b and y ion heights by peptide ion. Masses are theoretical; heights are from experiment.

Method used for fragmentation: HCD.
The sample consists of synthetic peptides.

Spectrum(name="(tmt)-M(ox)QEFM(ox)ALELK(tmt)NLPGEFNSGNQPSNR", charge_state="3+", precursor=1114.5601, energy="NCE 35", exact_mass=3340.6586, data=[(175.12,1957,"y1"),(289.16,435,"y2"),(376.19,217,"y3"),(377.21,1305,"b1"),(473.25,4348,"y4"),(505.26,435,"b2"),(601.31,870,"y5"),(634.31,870,"b3"),(702.32,870,"y13^2"),(715.35,435,"y6"),(772.37,1305,"y7"),(781.38,435,"b4"),(856.46,435,"b10^2"),(859.40,1087,"y8"),(913.48,870,"b11^2"),(970.03,870,"b12^2"),(973.44,1087,"y9"),(994.51,1305,"y16^2"),(999.45,217,"b6"),(1051.05,1957,"y17^2"),(1115.57,1087,"y18^2"),(1120.51,1957,"y10"),(1172.12,435,"y19^2"),(1207.63,1087,"y20^2"),(1306.58,870,"y12"),(1354.69,217,"y22^2"),(1403.63,10000,"y13"),(1516.71,1087,"y14"),(1630.76,1305,"y15")])

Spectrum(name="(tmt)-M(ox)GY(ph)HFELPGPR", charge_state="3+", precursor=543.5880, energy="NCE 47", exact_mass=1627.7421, data=[(175.12,2600,"y1"),(213.63,400,"y4^2"),(272.17,1100,"y2"),(329.19,1500,"y3"),(377.21,500,"b1"),(407.66,2300,"b4^2"),(408.22,200,"y7^2"),(426.25,10000,"y4"),(434.23,1000,"b2"),(476.75,400,"y8^2"),(481.20,200,"b5^2"),(539.33,3799,"y5"),(545.72,300,"b6^2"),(668.37,3000,"y6"),(677.26,800,"b3"),(814.32,400,"b4"),(815.44,2200,"y7"),(952.50,300,"y8")])

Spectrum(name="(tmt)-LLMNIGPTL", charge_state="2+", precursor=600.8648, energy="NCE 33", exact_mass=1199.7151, data=[(132.10,300,"y1"),(233.15,1200,"y2"),(330.20,4800,"y3"),(343.25,1200,"b1"),(387.22,1500,"y4"),(456.34,1899,"b2"),(500.31,200,"y5"),(587.38,2400,"b3"),(701.42,10000,"b4"),(814.51,5000,"b5"),(871.53,8799,"b6"),(1069.63,100,"b8")])

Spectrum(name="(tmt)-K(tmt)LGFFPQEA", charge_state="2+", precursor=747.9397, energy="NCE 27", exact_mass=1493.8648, data=[(219.10,100,"y2"),(347.16,400,"y3"),(444.21,8301,"y4"),(452.80,1899,"b4^2"),(526.34,8101,"b5^2"),(574.87,1100,"b6^2"),(587.43,1200,"b1"),(591.28,1200,"y5"),(638.89,6802,"b7^2"),(700.51,700,"b2"),(703.42,10000,"b8^2"),(757.53,600,"b3"),(904.60,2100,"b4"),(908.45,200,"y8"),(1051.67,4900,"b5"),(1276.78,200,"b7")])

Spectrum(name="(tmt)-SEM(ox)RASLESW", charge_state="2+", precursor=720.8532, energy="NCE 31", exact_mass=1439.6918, data=[(205.10,6665,"y1"),(292.13,10000,"y2"),(446.24,6665,"b2"),(575.29,10000,"b8^2"),(618.81,6665,"b9^2")])

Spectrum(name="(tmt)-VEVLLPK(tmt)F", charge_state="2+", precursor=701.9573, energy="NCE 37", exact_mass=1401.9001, data=[(329.24,1700,"b1"),(458.28,3401,"b2"),(473.32,300,"y6^2"),(523.34,400,"y2"),(557.35,3601,"b3"),(619.42,1300,"b7^2"),(620.40,10000,"y3"),(670.43,6401,"b4"),(733.48,2500,"y4"),(783.52,5601,"b5"),(846.57,1400,"y5"),(945.63,900,"y6"),(1074.68,1200,"y7")])

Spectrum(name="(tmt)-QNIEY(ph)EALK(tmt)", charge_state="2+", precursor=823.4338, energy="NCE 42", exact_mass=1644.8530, data=[(358.23,8301,"b1"),(376.28,9800,"y1"),(472.27,10000,"b2"),(489.36,3701,"y2"),(560.40,3799,"y3"),(585.36,3201,"b3"),(689.44,1600,"y4"),(714.40,5098,"b4"),(932.47,600,"y5"),(957.43,1200,"b5"),(1061.51,300,"y6"),(1086.47,1500,"b6"),(1157.51,900,"b7"),(1174.60,300,"y7"),(1270.59,300,"b8"),(1288.64,300,"y8")])

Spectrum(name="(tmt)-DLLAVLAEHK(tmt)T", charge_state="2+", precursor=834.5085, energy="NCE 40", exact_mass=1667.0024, data=[(345.20,10000,"b1"),(458.28,7202,"b2"),(477.32,3799,"y2"),(571.37,7100,"b3"),(614.38,3899,"y3"),(642.40,9600,"b4"),(741.47,5298,"b5"),(743.42,1300,"y4"),(774.98,400,"b10^2"),(814.46,1801,"y5"),(854.55,3101,"b6"),(925.59,1801,"b7"),(927.55,1500,"y6"),(1026.61,900,"y7"),(1054.63,1500,"b8"),(1097.65,800,"y8"),(1191.69,200,"b9"),(1210.74,400,"y9"),(1323.82,200,"y10")])

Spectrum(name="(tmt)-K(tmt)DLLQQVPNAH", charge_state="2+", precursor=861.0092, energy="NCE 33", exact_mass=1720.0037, data=[(156.08,7500,"y1"),(227.11,2700,"y2"),(341.16,700,"y3"),(438.21,10000,"y4"),(528.84,2400,"b5^2"),(537.28,600,"y5"),(587.43,1200,"b1"),(592.87,9399,"b6^2"),(642.41,6001,"b7^2"),(690.93,200,"b8^2"),(702.46,2200,"b2"),(747.96,1400,"b9^2"),(783.47,1600,"b10^2"),(793.40,200,"y7"),(815.54,1200,"b3"),(906.48,200,"y8"),(928.62,1500,"b4"),(1019.56,200,"y9"),(1056.68,2600,"b5"),(1184.74,6001,"b6"),(1283.81,4399,"b7"),(1494.90,400,"b9")])

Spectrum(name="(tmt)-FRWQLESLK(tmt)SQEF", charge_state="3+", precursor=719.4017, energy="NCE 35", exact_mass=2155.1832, data=[(166.09,100,"y1"),(545.31,200,"b6^2"),(719.42,10000,"b3"),(867.48,100,"y5")])

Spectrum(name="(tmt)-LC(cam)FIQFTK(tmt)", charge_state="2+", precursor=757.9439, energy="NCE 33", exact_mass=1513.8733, data=[(343.25,9800,"b1"),(376.28,6299,"y1"),(477.32,5498,"y2"),(503.28,6699,"b2"),(624.39,7002,"y3"),(650.35,7300,"b3"),(752.45,10000,"y4"),(763.44,8398,"b4"),(865.53,4199,"y5"),(891.50,5601,"b5"),(1012.60,2900,"y6"),(1038.56,2800,"b6"),(1139.61,1500,"b7"),(1172.63,5898,"y7")])

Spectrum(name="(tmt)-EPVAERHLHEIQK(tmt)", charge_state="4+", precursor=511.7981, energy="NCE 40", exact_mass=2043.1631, data=[(359.21,4800,"b1"),(376.28,10000,"y1"),(433.58,1200,"b9^3"),(442.26,600,"y5^2"),(456.27,5400,"b2"),(476.59,2400,"b10^3"),(497.29,400,"y10^3"),(504.33,9302,"y2"),(524.79,6001,"b7^2"),(555.33,1500,"b3"),(567.34,6699,"y7^2"),(581.33,8999,"b8^2"),(617.42,4099,"y3"),(626.37,700,"b4"),(649.86,3000,"b9^2"),(714.38,2000,"b10^2"),(745.43,600,"y10^2"),(746.46,1500,"y4"),(755.41,1100,"b5")])